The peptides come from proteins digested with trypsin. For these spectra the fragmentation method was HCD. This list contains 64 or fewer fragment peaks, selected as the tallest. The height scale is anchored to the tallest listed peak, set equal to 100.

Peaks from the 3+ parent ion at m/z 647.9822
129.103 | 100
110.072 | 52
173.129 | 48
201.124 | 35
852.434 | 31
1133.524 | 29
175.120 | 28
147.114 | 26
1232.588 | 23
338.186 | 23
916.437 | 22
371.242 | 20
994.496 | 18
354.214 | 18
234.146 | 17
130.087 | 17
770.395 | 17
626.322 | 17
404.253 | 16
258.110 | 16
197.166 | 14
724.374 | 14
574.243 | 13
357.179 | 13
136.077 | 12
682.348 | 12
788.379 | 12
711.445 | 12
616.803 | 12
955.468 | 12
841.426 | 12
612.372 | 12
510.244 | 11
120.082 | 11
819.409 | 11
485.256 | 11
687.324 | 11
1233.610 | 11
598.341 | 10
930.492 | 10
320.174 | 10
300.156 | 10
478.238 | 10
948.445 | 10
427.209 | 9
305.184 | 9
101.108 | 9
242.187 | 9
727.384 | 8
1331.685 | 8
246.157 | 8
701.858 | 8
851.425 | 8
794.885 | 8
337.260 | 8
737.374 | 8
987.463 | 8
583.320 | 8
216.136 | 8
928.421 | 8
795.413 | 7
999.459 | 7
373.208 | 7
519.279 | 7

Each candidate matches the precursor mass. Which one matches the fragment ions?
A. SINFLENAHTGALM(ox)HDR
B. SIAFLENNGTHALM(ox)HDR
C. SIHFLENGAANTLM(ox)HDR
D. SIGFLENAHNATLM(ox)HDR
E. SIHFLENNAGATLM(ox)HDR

Candidate E. The b and y ions that match come to 6 for A, 5 for B, 11 for C, 6 for D and 15 for E.

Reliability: high
Ion assignments: 110.072 [immonium H], 120.082 [immonium F], 173.129 [a2], 175.120 [y1], 201.124 [b2], 320.174 [b3-H2O], 338.186 [b3], 357.179 [internal LEN], 427.209 [y3], 478.238 [b8²⁺], 485.256 [b4], 510.244 [y4-CH4SO], 574.243 [y4], 598.341 [b5], 687.324 [y5], 724.374 [y6-CH4SO], 727.384 [b6], 788.379 [y6], 795.413 [y7-CH4SO], 841.426 [b7], 852.434 [y8-CH4SO], 916.437 [y8], 955.468 [b8], 987.463 [y9]